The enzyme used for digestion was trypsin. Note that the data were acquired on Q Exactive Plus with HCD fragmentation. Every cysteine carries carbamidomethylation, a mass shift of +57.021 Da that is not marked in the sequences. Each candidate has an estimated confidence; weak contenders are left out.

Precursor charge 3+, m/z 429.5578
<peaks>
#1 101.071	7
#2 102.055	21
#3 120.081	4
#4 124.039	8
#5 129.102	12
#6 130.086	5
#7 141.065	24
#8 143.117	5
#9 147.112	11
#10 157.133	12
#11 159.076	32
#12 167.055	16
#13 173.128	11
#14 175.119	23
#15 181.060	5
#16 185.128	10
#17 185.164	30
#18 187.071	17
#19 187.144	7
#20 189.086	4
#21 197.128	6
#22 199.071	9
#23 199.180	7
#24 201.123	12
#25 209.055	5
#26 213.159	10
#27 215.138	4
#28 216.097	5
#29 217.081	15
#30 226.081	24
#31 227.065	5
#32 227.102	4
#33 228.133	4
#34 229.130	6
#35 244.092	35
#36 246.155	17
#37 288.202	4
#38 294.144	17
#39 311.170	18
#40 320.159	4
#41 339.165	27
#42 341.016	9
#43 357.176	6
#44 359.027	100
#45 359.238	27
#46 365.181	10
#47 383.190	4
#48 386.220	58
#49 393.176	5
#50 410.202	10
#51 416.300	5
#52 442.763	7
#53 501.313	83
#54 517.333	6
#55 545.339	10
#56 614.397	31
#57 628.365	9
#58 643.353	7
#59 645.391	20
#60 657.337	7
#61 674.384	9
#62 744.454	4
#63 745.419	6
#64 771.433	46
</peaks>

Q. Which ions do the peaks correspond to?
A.
147.112 y1
416.300 y3
545.339 y4
674.384 y5
771.433 y6
386.220 y6^2
442.763 y7^2
187.071 b2
129.102 y1-H2O
130.086 y1-NH3
159.076 a2
102.055 immonium E

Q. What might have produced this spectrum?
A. GETDIPEELRK
Chance of being right: 99%

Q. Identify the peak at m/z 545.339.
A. The peak at m/z 545.339 is assigned to y4, which represents the last 4 residues (ELRK), charge 1+.

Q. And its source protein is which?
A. Thioredoxin-like fold domain-containing protein (AXG93_4461s1480, A0A176WPY7), residues 211 to 221 (shared; other genes: 1).

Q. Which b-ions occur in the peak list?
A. b2.